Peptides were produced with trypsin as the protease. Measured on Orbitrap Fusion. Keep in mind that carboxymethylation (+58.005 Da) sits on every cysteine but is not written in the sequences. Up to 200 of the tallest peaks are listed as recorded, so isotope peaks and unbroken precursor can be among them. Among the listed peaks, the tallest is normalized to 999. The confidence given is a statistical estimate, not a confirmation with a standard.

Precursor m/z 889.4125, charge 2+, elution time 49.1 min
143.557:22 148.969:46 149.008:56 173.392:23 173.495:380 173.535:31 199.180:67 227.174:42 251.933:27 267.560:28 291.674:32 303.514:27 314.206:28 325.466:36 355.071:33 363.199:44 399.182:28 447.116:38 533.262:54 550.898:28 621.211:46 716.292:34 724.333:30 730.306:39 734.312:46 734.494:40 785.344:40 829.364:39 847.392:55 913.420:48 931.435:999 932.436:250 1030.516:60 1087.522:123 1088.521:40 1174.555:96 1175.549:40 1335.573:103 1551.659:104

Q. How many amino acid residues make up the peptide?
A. 16 amino acid residues.

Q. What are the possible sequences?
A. LLSECSGVPSDVQEEK, probability 99%

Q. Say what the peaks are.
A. {"533.26": "y4", "931.44": "y8", "1030.52": "y9", "1087.52": "y10", "1174.56": "y11", "1335.57": "y12", "1551.66": "y14", "227.17": "b2", "314.21": "b3", "847.39": "b8", "913.42": "y8-H2O", "730.31": "b7-H2O", "829.36": "b8-H2O", "199.18": "a2", "932.44": "y8 13C", "1088.52": "y10 13C", "1175.55": "y11 13C"}

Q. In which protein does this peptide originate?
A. Dihydrofolate reductase (DHFR, P00377), residues 158 to 173; it is shared, with other genes numbering 2.

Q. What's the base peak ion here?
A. m/z 931.435 represents y8, namely the last 8 residues (PSDVQEEK), charge 1+.

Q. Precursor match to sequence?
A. m/z (calc) = 889.4117; error = +0.9 ppm.